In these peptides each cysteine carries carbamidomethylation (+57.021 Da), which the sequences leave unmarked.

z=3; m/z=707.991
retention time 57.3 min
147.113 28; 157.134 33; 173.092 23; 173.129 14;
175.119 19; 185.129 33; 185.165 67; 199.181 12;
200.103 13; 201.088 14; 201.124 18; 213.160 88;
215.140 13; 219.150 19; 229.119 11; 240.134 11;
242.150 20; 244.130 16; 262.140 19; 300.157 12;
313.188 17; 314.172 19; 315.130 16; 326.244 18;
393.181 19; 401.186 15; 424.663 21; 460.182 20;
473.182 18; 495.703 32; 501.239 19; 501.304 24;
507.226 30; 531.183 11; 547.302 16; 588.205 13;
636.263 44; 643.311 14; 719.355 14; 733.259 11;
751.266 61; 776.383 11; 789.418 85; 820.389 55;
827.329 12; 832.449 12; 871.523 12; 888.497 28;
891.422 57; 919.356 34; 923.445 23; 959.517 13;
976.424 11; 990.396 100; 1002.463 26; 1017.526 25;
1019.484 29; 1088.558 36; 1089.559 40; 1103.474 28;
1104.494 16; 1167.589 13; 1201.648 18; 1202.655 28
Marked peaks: y1 = 147.11; y2 = 262.14; y3 = 393.18; y4 = 507.23; y5 = 636.26; y7 = 820.39; y8 = 891.42; y9 = 1019.48; b4 = 473.18; b6 = 751.27; b7++ = 424.66; b8 = 919.36; b8++ = 460.18; b9 = 990.40; b9++ = 495.70; b10 = 1103.47; y2-H2O = 244.13; y9-NH3 = 1002.46; y9-H2O++ = 501.24; b6-H2O = 733.26; int AI-CO = 157.13; int AE-CO = 173.09; int AI = 185.13; int QA = 200.10; int AE = 201.09; int PAA = 240.13; int IQ = 242.15; int AIQ = 313.19; int IAE = 314.17; int AEN = 315.13; int HDYD = 531.18
Peptide: YGHDYDPAAIQAIAENMDK - 99%
Molecular formula: C92H136N24O32S | Monoisotopic mass: 2120.9473 Da | Intensity explained: 53% | Bonds covered: 13 of 18 | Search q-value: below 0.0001

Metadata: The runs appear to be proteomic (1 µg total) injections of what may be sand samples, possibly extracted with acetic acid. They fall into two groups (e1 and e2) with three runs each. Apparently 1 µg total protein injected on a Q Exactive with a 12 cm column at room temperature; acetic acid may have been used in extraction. Proteolysis: trypsin. The data were collected using HCD fragmentation.